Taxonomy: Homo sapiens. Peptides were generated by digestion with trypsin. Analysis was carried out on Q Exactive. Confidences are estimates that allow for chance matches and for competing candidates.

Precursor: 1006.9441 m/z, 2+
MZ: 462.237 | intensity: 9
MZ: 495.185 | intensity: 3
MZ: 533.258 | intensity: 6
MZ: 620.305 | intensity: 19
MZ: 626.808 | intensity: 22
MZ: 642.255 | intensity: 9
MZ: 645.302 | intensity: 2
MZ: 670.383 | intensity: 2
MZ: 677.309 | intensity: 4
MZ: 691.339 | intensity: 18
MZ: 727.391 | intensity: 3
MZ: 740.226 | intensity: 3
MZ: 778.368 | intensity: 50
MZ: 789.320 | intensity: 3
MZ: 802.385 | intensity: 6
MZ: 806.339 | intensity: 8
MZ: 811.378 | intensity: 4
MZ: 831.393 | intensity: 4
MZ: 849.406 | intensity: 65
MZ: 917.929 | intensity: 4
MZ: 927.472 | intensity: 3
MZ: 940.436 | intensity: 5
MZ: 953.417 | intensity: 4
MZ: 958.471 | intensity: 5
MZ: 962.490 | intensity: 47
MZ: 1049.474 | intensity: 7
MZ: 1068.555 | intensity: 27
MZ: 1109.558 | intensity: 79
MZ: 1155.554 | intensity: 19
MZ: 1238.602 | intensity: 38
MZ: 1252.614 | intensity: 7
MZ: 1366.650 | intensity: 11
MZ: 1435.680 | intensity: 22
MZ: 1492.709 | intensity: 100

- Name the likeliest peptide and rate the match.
  - FFQGS(ph)QEFLASASASAER (99%)

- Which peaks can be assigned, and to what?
  462.237 [y(4)] | 620.305 [y(6)] | 677.309 [b(6)-98] | 691.339 [y(7)] | 778.368 [y(8)] | 806.339 [b(7)-98] | 831.393 [y(9)-18] | 849.406 [y(9)] | 953.417 [b(8)-98] | 962.490 [y(10)] | 1109.558 [y(11)] | 1238.602 [y(12)] | 1366.650 [y(13)] | 1435.680 [y(14)-98] | 1492.709 [y(15)-98]

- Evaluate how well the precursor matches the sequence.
  That is an error of +3.0 ppm, since the calculated m/z is 1006.9411.

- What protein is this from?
  Zinc finger CCCH-type antiviral protein 1 (ZC3HAV1, Q7Z2W4), residues 253 to 270.